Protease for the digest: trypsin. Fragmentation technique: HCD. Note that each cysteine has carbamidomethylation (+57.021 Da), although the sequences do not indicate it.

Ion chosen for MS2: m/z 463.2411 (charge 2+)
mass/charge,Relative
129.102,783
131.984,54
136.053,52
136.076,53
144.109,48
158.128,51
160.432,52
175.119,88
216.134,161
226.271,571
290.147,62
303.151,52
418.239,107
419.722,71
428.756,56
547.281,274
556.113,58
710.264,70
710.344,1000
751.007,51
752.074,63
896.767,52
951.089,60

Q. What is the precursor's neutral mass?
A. Using (m/z − 1.00728) × 2, the mass is 924.468 Da.

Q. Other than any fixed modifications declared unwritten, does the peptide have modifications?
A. No, none.

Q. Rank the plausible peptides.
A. KSYDEKR
Conf.: highly likely, 90%
Could also be: none

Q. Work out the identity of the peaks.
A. 175.119 y1, 547.281 y4, 710.344 y5, 216.134 b2, 136.076 imm(Y)